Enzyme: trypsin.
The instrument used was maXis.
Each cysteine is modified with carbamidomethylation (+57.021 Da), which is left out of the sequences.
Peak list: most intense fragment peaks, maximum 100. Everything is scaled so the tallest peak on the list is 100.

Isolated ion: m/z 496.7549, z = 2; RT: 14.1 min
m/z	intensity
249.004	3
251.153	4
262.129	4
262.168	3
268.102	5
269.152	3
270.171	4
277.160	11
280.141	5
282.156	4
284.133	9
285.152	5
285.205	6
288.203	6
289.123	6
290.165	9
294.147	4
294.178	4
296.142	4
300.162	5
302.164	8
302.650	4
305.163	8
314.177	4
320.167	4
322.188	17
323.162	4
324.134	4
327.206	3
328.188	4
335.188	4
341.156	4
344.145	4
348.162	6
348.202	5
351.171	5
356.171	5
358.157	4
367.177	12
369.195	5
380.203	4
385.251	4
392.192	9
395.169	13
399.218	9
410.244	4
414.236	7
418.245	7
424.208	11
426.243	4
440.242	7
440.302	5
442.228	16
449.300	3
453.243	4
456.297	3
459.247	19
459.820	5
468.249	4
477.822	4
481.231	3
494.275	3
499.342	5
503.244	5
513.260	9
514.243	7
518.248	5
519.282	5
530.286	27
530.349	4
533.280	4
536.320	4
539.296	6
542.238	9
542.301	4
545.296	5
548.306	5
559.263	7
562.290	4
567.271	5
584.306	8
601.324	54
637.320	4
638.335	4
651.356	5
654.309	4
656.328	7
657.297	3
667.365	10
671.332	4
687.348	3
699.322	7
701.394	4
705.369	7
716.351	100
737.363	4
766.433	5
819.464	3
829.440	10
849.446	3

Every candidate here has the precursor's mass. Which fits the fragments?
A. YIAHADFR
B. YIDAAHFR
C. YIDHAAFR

B, YIDAAHFR. Per candidate, the matched b and y ions number 5 for A, 7 for B and 5 for C.

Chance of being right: 99%
Assignments:
716.351,y6
601.324,y5
530.286,y4
459.247,y3
322.188,y2
442.228,y3-NH3
395.169,int DAAH
277.160,b2
829.440,y7
513.260,y4-NH3
305.163,y2-NH3
699.322,y6-NH3
280.141,int AAH
356.171,int AHF